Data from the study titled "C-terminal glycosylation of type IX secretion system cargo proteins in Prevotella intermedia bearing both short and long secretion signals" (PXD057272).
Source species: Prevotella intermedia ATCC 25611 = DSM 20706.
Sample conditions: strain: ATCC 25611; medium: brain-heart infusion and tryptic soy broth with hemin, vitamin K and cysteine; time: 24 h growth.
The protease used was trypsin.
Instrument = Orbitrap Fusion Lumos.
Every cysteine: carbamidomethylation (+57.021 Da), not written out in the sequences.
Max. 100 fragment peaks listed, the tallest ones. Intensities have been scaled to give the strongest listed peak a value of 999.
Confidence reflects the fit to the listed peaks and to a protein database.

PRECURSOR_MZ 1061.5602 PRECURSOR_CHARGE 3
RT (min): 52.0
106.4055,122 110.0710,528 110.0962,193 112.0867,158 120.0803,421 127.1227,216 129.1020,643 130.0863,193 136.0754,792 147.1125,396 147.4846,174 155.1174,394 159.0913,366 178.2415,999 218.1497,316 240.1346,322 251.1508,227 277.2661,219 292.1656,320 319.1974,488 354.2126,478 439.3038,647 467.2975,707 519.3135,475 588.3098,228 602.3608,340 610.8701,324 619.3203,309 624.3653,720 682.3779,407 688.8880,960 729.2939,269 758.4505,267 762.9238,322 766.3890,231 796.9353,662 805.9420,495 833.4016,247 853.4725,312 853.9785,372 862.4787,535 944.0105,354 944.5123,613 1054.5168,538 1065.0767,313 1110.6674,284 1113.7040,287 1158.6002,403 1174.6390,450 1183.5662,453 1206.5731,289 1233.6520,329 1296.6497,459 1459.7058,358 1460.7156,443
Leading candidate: [Delta:H(2)C(2)]-KGAAIYKPAALHEFSLYLEGEWYSLTAK, 80% or another sequence or form, 20%
Assigned peaks: 110.0710 = Imm-H, 120.0803 = Imm-F, 127.1227 = a1+, 129.1020 = y1-H2O+, 130.0863 = y1-NH3+, 136.0754 = Imm-Y, 147.1125 = y1+, 155.1174 = b1+, 159.0913 = Imm-W, 218.1497 = y2+, 240.1346 = internal-PAA, 251.1508 = internal-LH, 292.1656 = internal-YK, 319.1974 = y3+, 354.2126 = b4+, 439.3038 = a5+, 467.2975 = b5+, 519.3135 = y5+, 619.3203 = internal-PAALHE, 624.3653 = b12++, 682.3779 = y6+, 688.8880 = b13++, 758.4505 = b7+, 796.9353 = b15-H2O++, 805.9420 = b15++, 853.4725 = b16-H2O++, 853.9785 = b16-H2O++ 13C, 862.4787 = b16++, 944.0105 = b17++, 944.5123 = b17++ 13C, 1054.5168 = y9+, 1065.0767 = b19++, 1110.6674 = b11+, 1183.5662 = y10+, 1296.6497 = y11+, 1459.7058 = y12+, 1460.7156 = y12+ 13C